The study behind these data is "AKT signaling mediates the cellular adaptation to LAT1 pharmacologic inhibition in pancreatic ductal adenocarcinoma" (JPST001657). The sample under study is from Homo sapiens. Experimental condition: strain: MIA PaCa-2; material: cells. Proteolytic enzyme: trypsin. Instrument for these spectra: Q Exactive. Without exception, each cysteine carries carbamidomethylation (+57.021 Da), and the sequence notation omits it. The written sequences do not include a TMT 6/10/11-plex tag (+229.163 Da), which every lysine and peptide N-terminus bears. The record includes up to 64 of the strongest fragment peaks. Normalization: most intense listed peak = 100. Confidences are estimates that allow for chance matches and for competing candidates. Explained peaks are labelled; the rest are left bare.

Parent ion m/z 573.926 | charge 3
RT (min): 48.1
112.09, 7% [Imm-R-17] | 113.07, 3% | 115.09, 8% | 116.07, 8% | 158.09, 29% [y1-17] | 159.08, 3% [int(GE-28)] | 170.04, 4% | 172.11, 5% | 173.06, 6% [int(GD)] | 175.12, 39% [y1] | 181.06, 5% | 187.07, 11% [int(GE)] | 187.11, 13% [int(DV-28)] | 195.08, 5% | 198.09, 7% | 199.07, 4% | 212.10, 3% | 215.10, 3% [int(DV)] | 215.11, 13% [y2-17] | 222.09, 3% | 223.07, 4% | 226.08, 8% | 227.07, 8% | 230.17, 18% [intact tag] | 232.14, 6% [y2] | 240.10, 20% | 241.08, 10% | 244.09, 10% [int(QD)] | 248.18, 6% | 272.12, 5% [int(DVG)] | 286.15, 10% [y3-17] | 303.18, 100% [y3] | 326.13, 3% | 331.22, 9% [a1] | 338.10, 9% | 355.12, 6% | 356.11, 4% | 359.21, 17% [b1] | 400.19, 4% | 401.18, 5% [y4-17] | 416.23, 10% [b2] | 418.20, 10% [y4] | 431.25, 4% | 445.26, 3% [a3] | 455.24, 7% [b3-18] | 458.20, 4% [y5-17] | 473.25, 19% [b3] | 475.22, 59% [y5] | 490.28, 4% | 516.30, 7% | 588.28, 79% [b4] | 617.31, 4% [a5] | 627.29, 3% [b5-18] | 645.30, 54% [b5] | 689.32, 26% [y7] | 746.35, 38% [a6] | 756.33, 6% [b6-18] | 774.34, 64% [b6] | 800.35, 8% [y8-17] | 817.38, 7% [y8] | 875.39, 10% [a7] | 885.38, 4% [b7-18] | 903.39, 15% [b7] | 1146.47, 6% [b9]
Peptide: EGGDGEEQDVGDAGR (99%)
Mods: only the fixed ones
Cleavages seen: 14 of 14
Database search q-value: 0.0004
Source protein: Leucine-rich repeat-containing protein 47 (LRRC47, Q8N1G4)
Residues: 292-306